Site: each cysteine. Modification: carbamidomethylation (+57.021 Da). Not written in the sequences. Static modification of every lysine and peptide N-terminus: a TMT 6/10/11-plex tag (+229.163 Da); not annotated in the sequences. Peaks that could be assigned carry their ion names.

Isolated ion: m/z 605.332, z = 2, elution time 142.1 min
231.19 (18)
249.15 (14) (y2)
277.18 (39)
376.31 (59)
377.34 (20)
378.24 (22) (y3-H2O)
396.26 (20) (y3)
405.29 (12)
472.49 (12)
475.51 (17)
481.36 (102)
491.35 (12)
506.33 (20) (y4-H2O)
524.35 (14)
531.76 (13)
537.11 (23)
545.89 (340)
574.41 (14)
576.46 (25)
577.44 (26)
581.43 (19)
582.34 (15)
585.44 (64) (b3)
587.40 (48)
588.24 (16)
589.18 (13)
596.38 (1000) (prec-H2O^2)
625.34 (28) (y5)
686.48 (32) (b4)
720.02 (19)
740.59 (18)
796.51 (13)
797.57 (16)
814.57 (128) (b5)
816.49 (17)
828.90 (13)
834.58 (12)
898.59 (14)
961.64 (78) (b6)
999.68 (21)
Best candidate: ELLTQFET, confident, 99%
Modified residues: only the fixed ones
Calculated mass: 1208.6492 Da
Explained intensity: 58%
Protein: PWWP domain-containing protein 2B (PWWP2B, Q6NUJ5)
Location: 583-590
Organism: Homo sapiens
Order not shown by the fragments: E1-L3, E7-T8

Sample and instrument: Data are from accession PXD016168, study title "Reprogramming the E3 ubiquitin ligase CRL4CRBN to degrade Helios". Species: Homo sapiens. Sample details: run type: fraction series; strain: Jurkat; material: cells; health: T-cell acute lymphoblastic leukemia cell line; time: 4 hours; tmt channels: vehicle (DMSO) x3, ALV1 1 µM, ALV2 1 µM; fraction: 11. The peptides come from proteins digested with trypsin. Acquisition: CID on Orbitrap Fusion Lumos. MS2 resolution: low (0.5 m/z tolerance).